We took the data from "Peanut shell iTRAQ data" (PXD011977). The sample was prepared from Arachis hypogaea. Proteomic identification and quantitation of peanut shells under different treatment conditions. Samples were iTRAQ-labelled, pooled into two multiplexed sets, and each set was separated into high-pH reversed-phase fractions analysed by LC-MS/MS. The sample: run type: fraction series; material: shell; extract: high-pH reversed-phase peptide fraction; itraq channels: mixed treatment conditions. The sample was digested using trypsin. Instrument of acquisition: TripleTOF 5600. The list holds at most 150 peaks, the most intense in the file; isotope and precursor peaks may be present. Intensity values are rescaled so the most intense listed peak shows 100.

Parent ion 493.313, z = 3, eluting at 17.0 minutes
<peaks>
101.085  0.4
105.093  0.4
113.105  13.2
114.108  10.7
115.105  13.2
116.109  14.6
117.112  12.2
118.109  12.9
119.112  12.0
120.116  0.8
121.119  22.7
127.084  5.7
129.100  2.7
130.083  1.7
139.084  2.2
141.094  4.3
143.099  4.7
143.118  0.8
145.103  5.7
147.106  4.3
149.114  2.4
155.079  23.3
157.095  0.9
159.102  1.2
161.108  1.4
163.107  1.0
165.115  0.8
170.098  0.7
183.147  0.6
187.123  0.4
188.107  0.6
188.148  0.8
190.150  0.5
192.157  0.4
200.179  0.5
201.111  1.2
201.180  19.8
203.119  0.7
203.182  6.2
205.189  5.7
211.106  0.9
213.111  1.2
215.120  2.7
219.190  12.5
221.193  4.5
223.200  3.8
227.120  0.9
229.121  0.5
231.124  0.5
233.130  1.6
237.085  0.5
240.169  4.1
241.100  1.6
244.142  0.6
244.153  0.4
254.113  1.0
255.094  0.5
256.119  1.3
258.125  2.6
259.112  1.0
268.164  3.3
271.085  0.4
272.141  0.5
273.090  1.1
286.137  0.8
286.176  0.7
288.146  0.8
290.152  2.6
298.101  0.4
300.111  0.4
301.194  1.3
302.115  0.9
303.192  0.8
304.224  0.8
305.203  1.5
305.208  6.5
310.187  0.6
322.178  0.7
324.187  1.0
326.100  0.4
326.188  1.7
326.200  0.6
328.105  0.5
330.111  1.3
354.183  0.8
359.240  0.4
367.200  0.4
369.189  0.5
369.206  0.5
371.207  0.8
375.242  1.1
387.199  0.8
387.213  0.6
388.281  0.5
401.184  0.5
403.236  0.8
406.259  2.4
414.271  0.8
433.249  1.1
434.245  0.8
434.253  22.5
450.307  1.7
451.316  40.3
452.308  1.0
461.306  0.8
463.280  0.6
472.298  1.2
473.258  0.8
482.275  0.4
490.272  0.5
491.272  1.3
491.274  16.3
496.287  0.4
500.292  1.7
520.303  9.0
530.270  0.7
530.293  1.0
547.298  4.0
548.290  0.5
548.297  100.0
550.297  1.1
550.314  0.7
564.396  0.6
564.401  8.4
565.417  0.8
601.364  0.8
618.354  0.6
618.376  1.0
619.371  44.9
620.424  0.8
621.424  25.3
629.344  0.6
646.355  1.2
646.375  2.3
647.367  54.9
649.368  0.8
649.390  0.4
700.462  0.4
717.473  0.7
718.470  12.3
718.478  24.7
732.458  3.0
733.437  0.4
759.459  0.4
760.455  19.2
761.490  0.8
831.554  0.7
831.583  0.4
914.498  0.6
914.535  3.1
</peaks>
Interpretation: [iTRAQ8plex]-EGGVLPGIK[iTRAQ8plex] (near certain, 99%)
Mods: an iTRAQ 8-plex tag on the N-terminus and an iTRAQ 8-plex tag on K9
Formula: C53[13C]14H116N16[15N]2O18
Explained intensity: 69%
Bonds covered: 8 of 8
Peak annotations: 548.297 b3, 647.367 b4, 619.371 a4, 451.316 y1, 621.424 y3, 718.478 y4, 121.119 reporter, 434.253 b1, 760.455 b5, 491.274 b2, 116.109 reporter, 113.105 reporter, 115.105 reporter, 118.109 reporter, 117.112 reporter, 119.112 reporter, 114.108 reporter, 520.303 a3, 564.401 y2, 268.164 int LPG, 914.535 b7, 732.458 a5, 406.259 a1, 530.293 b3-H2O, 473.258 b2-H2O, 120.116 reporter, 831.554 y5, 629.344 b4-H2O, 463.280 a2, 700.462 y4-H2O